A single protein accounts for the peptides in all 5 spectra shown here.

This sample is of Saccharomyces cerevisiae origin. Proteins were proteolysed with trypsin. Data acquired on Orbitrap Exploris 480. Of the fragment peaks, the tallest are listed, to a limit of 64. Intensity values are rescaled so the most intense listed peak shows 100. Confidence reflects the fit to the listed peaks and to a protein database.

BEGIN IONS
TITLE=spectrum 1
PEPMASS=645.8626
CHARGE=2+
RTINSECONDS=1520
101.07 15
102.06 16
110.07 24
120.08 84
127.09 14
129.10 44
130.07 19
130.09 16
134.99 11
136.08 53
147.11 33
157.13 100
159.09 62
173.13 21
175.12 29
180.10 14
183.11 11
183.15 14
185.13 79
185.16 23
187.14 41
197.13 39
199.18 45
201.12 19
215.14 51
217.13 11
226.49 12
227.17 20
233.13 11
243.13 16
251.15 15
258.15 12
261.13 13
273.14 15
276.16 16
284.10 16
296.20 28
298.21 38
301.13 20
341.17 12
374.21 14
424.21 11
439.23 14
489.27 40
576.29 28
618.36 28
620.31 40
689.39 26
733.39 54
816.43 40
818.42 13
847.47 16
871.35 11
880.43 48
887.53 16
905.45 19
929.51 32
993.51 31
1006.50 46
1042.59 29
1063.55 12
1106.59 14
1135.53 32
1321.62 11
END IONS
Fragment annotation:
- 157.13: a2
- 185.13: b2
- 733.39: y7
- 880.43: y8
- 129.10: y1-H2O
- 816.43: y8-CH4SO
- 489.27: y5
- 620.31: y6
- 298.21: b3
- 147.11: y1
- 929.51: y9-CH4SO
- 993.51: y9
- 1042.59: y10-CH4SO
- 102.06: immonium E
- 130.09: y1-NH3
- 1106.59: y10
- 374.21: int. LLM(ox)
- 258.15: y2-H2O
Leading candidate: AILLM(ox)LMGGVEK
Match probability: 99%
Probable second peptide in the scan: LTVWNWETSEIHYTR (3+, m/z 645.65): y1 175.12, b2 215.14, y3 439.23, y4 576.29, y7 905.45, y8 1006.50, y9 1135.53, y10 1321.62

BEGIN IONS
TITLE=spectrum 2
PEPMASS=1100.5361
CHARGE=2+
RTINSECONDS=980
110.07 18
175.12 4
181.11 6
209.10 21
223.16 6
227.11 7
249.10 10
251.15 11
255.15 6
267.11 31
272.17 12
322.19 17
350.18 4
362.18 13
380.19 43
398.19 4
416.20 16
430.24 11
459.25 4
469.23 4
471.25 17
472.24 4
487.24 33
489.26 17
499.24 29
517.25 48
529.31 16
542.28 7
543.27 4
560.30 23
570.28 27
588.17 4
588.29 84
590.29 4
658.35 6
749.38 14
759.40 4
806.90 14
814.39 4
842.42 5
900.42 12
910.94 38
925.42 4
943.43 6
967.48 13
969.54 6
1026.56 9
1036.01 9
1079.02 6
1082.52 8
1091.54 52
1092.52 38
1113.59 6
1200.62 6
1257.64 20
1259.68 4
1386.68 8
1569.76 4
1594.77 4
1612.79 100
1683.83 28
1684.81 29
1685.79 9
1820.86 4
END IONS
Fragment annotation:
- 1612.79: y16
- 588.29: b5
- 1091.54: parent-H2O²⁺
- 517.25: b4
- 380.19: b3
- 910.94: y18²⁺
- 267.11: b2
- 499.24: b4-H2O
- 1683.83: y17
- 570.28: b5-H2O
- 560.30: a5
- 209.10: int. HA
- 1257.64: y13
- 110.07: immonium H
- 489.26: a4
- 322.19: int. LHA
- 529.31: y5
- 806.90: y16²⁺
- 362.18: b3-H2O
- 967.48: y19²⁺
- 272.17: y2
- 251.15: int. HL
- 430.24: y4
- 249.10: b2-H2O
- 1026.56: y10
- 1036.01: y20²⁺
- 1386.68: y14
- 1113.59: y11
- 181.11: int. HA-CO
- 223.16: int. HL-CO
- 943.43: b8
- 969.54: y9
- 1200.62: y12
- 658.35: y6
- 255.15: y2-NH3
- 842.42: y17²⁺
- 1820.86: y18
- 1594.77: y16-H2O
- 925.42: b8-H2O
- 175.12: y1
- 814.39: b7
- 759.40: y7
Leading candidate: EHLHAPEEGSSGPLTEVGTPR
Match probability: 99%

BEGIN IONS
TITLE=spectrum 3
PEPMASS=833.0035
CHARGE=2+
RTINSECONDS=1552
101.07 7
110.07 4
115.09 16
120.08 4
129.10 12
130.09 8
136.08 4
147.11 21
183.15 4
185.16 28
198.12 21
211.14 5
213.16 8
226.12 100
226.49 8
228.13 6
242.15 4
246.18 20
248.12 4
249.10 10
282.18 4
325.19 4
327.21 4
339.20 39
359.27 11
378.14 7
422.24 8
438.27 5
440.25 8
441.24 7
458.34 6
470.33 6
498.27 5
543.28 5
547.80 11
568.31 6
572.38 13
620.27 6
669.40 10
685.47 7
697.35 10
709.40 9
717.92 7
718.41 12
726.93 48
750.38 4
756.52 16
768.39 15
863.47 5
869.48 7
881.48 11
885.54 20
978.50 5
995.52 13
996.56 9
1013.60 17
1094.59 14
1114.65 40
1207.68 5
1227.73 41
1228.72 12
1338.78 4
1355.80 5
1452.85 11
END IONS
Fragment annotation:
- 226.12: int. PQ
- 726.93: y13²⁺
- 1227.73: y11
- 1114.65: y10
- 339.20: int. IPQ
- 185.16: a2
- 198.12: int. PQ-CO
- 147.11: y1
- 246.18: y2
- 885.54: y8
- 1013.60: y9
- 572.38: y5
- 129.10: y1-H2O
- 718.41: y13-NH3²⁺
- 1452.85: y13
- 359.27: y3
- 669.40: y12-H2O²⁺
- 697.35: int. PQLTQE
- 213.16: b2
- 130.09: y1-NH3
- 685.47: y6
- 101.07: immonium Q
- 717.92: y13-H2O²⁺
- 568.31: int. PQLTQ
- 458.34: y4
- 228.13: int. IN
- 1355.80: y12
- 1207.68: b11
- 438.27: b4
- 211.14: int. IP
- 242.15: int. QL
- 327.21: int. INV
- 183.15: int. IP-CO
- 1338.78: y12-NH3
Leading candidate: VIPQLTQEAINVIVK
Match probability: 99%

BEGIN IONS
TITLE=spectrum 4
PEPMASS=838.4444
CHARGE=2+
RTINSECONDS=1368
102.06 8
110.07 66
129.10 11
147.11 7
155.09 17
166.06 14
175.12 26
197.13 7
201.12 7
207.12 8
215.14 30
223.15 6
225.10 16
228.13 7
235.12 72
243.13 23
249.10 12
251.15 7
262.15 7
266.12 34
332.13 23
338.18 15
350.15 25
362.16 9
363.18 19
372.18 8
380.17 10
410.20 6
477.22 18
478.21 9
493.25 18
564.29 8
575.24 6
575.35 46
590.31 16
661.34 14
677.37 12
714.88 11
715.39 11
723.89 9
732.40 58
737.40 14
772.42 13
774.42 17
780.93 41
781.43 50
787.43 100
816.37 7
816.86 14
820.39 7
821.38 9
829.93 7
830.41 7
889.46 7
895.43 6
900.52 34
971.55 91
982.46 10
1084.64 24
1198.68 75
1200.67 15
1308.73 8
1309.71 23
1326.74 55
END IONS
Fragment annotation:
- 787.43: y7
- 971.55: y9
- 1198.68: y11
- 235.12: int. PH
- 110.07: immonium H
- 732.40: y13²⁺
- 1326.74: y12
- 781.43: y14²⁺+i
- 575.35: y5
- 780.93: y14²⁺
- 900.52: y8
- 266.12: int. HQ
- 175.12: y1
- 350.15: b3
- 1084.64: y10
- 332.13: b3-H2O
- 1309.71: y12-NH3
- 363.18: int. PHQ
- 493.25: int. HQNI
- 477.22: int. PHQN
- 590.31: int. PHQNI
- 772.42: y14-NH3²⁺
- 380.17: int. HQN
- 723.89: y13-NH3²⁺
- 207.12: int. PH-CO
- 1308.73: y12-H2O
- 829.93: parent-NH3²⁺
- 262.15: y2
- 228.13: int. NI
- 889.46: b8
- 201.12: int. SL
Leading candidate: DPHQNIALPDSLLSR
Match probability: 99%

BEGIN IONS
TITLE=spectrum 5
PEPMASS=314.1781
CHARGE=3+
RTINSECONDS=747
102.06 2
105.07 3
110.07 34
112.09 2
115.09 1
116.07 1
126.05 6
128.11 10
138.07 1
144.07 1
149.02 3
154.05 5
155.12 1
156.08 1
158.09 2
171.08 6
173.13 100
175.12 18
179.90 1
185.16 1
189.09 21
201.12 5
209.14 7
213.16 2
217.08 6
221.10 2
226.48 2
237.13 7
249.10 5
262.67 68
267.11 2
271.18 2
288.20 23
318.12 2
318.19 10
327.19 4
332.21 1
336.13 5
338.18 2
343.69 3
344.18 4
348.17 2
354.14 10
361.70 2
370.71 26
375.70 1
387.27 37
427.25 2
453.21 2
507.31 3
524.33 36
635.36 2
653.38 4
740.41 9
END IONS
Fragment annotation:
- 173.13: a2
- 262.67: y4²⁺
- 387.27: y3
- 524.33: y4
- 110.07: immonium H
- 370.71: y6²⁺
- 288.20: y2
- 189.09: int. SE-CO
- 175.12: y1
- 354.14: int. SEH
- 318.19: y5-H2O²⁺
- 740.41: y6
- 237.13: int. HV
- 209.14: int. HV-CO
- 217.08: int. SE
- 336.13: int. SEH-H2O
- 249.10: int. EH-H2O
- 201.12: b2
- 653.38: y5
- 327.19: y5²⁺
- 507.31: y4-NH3
- 267.11: int. EH
- 102.06: immonium E
- 453.21: int. SEHV
- 271.18: y2-NH3
- 361.70: y6-H2O²⁺
- 158.09: y1-NH3
- 427.25: y7²⁺
- 635.36: y5-H2O
- 213.16: int. VL
- 112.09: immonium R-NH3
- 185.16: int. VL-CO
Leading candidate: SISEHVLR
Match probability: 99%

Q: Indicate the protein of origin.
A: DNA replication licensing factor MCM3 (MCM3, P24279).

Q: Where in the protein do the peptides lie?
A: AILLMLMGGVEK (380-391), DPHQNIALPDSLLSR (528-542), SISEHVLR (560-567), VIPQLTQEAINVIVK (667-681), EHLHAPEEGSSGPLTEVGTPR (850-870).

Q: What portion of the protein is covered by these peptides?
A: 71 of 971 residues covered (7%).